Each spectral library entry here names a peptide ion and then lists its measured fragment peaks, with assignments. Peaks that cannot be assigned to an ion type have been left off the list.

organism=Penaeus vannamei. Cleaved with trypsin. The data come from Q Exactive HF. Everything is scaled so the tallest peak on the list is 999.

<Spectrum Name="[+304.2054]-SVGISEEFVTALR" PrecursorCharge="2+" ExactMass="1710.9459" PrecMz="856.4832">
<Mz>175.119 392.242 847.478 1221.646 1051.539 102.055 548.334 491.310 1320.713 835.475 1006.546 706.427</Mz>
<ab>999 774 581 497 303 299 282 277 247 212 202 188</ab>
<ann>"y_1" "b_1" "parent-18^2+" "y_11" "y_9" "imm E" "b_3" "b_2" "y_12" "y_7" "b_7" "y_6"</ann>
</Spectrum>
Posterior probability: 0.99

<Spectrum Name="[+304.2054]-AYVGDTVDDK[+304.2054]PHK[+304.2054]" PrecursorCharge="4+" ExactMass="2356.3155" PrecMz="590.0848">
<Mz>376.246 539.310 451.314 110.071 136.075 343.216 305.209 685.429 294.690 674.390 638.381 810.427 559.367 860.476 588.376 411.589 616.878 511.318 516.635 911.479 836.952 663.358 695.394</Mz>
<ab>999 967 824 561 558 550 501 486 383 348 310 306 280 269 231 205 202 186 162 162 160 152 135</ab>
<ann>"b_1" "b_2" "y_1" "imm H" "imm Y" "y_3^2+" "intact tag" "y_3" "y_2^2+" "y_6^2+" "b_3" "b_5" "y_4^2+" "y_10^2+" "y_2" "y_5^3+" "y_5^2+" "a_2" "y_8^3+" "b_6" "b_10^2+" "int DDK[+304.2054]" "b_4"</ann>
</Spectrum>
Posterior probability: 0.99